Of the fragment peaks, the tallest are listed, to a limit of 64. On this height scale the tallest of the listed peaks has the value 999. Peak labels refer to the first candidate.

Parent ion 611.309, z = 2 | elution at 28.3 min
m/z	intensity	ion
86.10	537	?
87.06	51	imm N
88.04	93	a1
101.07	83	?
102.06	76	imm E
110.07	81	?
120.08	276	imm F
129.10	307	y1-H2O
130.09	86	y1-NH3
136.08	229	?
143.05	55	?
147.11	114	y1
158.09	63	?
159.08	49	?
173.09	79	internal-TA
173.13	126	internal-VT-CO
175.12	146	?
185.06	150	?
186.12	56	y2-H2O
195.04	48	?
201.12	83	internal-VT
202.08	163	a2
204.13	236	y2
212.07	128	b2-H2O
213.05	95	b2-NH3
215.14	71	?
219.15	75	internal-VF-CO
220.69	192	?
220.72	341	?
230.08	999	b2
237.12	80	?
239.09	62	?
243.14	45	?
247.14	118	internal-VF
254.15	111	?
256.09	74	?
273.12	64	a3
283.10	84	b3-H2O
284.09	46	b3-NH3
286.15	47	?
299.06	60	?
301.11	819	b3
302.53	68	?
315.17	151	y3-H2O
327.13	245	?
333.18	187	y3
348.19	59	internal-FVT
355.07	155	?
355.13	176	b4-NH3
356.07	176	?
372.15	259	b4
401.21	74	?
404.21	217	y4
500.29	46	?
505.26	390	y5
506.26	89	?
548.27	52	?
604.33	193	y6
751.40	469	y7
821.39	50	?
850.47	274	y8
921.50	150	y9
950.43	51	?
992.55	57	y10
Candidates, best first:
* DNAAVFVTAEGK - confident
Chemical formula: C53H84N14O19
Calculated monoisotopic mass: 1220.6037 Da
Intensity explained: 66%
Bond coverage: 10 of 11
Measured neutral mass: 1220.603 Da
Residues whose order the peaks leave open: D1-N2

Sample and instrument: The biological material was derived from Toxoplasma gondii RH. Experimental condition: strain: RH TIR1; material: tachyzoites grown in human foreskin fibroblasts; genotype: VMP1 auxin-inducible degron, HA-tagged; treatment: no auxin (IAA); time: 48 h post-infection; extract: anti-HA immunoprecipitate. The peptides come from proteins digested with trypsin. Instrument: Q Exactive HF; fragmentation: HCD.